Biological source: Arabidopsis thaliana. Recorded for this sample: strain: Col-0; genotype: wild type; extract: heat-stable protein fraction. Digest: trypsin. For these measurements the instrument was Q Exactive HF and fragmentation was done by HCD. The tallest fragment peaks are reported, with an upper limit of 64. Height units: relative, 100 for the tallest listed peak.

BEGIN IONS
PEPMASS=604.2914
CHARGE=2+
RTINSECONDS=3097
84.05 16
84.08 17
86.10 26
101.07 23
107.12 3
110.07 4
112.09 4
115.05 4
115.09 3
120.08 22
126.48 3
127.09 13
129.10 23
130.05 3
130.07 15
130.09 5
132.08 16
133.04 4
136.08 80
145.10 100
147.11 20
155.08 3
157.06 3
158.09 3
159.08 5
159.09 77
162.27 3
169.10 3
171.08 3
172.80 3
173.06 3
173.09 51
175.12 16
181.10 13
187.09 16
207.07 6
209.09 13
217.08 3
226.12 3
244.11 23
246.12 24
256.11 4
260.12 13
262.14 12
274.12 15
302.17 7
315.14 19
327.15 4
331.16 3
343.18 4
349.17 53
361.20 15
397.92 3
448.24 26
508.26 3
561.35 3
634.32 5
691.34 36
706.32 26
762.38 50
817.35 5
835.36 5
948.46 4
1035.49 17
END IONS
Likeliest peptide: TASWAGWVSDK
Certainty: 99%
Molecular formula: C55H78N14O17; Mass error: +1.1 ppm; Share of listed intensity explained: 60%; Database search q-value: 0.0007
Peak identities: 84.08 imm. K-17, 129.10 y1-18, 130.09 y1-17, 145.10 a2, 147.11 y1, 155.08 b2-18, 159.08 internal-AS, 159.09 imm. W, 173.09 b2, 244.11 internal-GW, 246.12 internal-SW-28, 256.11 internal-SW-18, 260.12 b3, 262.14 y2, 274.12 internal-SW, 315.14 internal-WAG, 331.16 y3-18, 343.18 internal-GWV, 349.17 y3, 448.24 y4, 634.32 y5, 691.34 y6, 762.38 y7, 948.46 y8, 1035.49 y9